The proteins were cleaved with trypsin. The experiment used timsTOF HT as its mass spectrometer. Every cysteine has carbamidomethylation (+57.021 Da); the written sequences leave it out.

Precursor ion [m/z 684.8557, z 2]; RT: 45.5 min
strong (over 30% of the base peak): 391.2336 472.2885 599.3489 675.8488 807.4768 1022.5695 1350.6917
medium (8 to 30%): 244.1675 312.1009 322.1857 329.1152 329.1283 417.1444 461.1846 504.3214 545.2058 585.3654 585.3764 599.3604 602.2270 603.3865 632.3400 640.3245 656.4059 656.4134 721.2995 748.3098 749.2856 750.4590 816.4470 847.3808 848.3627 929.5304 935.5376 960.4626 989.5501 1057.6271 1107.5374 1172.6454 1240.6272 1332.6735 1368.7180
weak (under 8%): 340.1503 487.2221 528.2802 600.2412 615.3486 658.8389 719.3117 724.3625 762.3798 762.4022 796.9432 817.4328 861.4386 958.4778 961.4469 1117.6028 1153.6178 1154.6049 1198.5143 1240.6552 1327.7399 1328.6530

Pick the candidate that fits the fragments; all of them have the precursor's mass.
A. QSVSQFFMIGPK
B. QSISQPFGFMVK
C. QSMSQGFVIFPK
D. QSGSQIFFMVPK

Option: C; peptide: QSMSQGFVIFPK. The counts of b and y ions that match are 3 for A, 2 for B, 10 for C and 3 for D.

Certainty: very strong
Matched peaks: 244.17 y2, 329.13 b3-H2O, 391.23 y3, 417.14 b4-NH3, 504.32 y4, 545.21 b5-NH3, 602.23 b6-NH3, 603.39 y5, 675.85 prec-H2O++, 748.31 b7-H2O, 749.29 b7-NH3, 750.46 y6, 807.48 y7, 847.38 b8-H2O, 848.36 b8-NH3, 935.54 y8, 960.46 b9-H2O, 961.45 b9-NH3, 1022.57 y9, 1107.54 b10-H2O, 1153.62 y10, 1240.63 y11